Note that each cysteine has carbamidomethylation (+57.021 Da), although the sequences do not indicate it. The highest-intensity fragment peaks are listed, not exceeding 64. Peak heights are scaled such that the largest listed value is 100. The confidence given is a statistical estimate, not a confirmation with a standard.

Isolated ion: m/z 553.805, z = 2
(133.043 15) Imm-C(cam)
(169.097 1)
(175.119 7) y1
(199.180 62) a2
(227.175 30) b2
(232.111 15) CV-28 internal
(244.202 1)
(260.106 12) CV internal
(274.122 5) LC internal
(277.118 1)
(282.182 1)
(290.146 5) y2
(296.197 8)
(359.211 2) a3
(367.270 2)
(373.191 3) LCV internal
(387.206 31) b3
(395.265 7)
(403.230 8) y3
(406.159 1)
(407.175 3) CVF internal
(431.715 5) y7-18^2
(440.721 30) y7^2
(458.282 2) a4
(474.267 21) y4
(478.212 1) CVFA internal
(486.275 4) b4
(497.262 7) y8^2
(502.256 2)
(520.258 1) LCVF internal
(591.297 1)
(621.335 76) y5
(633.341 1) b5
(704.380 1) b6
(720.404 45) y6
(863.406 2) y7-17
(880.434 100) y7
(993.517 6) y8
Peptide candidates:
* LLCVFALDR, 99%
Modifications: only the fixed ones; Elemental formula: C50H83N13O13S; Calculated mass: 1105.5954 Da; Explained intensity: 95%; Stretches of unproven order: none

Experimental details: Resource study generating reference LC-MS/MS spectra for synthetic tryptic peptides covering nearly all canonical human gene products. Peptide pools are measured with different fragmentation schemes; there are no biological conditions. Experimental condition: run type: standard. The experiment used HCD for fragmentation. Sample: chemically synthesised peptides.